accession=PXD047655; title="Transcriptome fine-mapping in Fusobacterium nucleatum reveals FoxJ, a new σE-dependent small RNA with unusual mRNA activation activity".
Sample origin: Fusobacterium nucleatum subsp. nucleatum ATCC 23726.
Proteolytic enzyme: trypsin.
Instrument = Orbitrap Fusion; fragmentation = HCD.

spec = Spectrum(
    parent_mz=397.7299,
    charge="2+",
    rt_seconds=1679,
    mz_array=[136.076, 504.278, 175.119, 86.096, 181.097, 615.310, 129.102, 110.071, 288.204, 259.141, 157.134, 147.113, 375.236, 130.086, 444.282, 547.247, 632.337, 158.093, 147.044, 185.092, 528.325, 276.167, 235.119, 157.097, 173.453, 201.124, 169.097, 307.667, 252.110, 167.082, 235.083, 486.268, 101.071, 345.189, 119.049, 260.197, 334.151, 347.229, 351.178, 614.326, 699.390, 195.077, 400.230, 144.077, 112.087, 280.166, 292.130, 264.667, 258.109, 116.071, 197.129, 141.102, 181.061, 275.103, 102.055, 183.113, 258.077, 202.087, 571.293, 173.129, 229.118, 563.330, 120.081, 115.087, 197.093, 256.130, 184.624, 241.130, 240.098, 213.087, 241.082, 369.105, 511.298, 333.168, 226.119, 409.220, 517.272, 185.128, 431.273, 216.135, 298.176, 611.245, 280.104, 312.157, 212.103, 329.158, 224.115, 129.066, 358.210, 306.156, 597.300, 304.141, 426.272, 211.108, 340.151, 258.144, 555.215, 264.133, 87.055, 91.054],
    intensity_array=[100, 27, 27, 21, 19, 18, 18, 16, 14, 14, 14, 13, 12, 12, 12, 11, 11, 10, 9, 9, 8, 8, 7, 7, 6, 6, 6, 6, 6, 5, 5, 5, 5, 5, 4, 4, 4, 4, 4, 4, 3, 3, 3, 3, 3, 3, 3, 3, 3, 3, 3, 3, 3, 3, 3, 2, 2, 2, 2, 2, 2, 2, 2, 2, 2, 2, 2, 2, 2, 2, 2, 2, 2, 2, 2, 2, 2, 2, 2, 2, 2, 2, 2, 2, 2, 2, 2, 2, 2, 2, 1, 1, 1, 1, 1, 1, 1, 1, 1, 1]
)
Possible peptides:
  VNHPSLK, high
Modifications: none
Calculated mass: 793.4446 Da
Backbone bonds with an ion: 4 of 6
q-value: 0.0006
Taxon: Fusobacterium nucleatum
Precursor neutral mass: 793.445 Da
Order taken from the database: V1-H3
Interpreted peaks: immonium L/I (86.096); immonium N (87.055); immonium H (110.071); y1-H2O (129.102); y1-NH3 (130.086); y1 (147.113); b2-NH3 (197.093); y2 (260.197); b3-H2O (333.168); b3-NH3 (334.151); y3 (347.229); b3 (351.178); y4-H2O (426.272); y4 (444.282); y5-H2O (563.330)